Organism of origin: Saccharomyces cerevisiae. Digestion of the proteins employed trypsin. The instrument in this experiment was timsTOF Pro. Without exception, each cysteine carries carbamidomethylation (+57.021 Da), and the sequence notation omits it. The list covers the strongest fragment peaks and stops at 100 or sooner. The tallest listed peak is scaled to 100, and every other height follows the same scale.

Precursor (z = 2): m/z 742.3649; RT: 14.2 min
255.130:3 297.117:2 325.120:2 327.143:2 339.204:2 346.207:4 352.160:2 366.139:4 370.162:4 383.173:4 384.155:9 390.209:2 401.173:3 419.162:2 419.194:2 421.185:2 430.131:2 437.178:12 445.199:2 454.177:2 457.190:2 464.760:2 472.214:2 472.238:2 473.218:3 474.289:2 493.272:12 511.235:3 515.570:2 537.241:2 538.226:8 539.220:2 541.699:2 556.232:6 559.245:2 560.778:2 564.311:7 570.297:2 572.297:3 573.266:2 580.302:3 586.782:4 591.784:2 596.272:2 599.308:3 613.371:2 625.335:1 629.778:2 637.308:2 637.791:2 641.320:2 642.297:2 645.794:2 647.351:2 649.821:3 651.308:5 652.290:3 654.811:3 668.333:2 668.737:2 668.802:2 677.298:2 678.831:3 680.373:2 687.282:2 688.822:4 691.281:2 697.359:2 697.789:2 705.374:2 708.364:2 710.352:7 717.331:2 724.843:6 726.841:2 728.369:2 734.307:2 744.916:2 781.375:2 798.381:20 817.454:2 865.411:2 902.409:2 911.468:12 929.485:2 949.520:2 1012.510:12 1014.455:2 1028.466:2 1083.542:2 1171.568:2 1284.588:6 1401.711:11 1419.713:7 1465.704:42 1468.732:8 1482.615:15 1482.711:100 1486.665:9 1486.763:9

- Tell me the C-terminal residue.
  Lysine, K.

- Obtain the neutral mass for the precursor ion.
  The expression (m/z − 1.00728) × 2 evaluates to 1482.715 Da.

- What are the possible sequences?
  - QGAGSATLSM[Oxidation]AFAGAK - 99%

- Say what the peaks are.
  y8 = 798.381, y10 = 1012.510, y9 = 911.468, y5 = 493.272, b5-NH3 = 384.155, y6 = 564.311, b7-NH3 = 556.232, b5-H2O = 383.173, y4 = 346.207, b5 = 401.173, y14(2+) = 649.821, y14-NH3(2+) = 641.320, y7-CH4SO = 647.351, y11 = 1083.542, internal LSM[Oxidation]A = 419.194, b8-H2O = 668.333, b4-NH3 = 297.117, b10-H2O = 902.409, b7 = 573.266, b6 = 472.214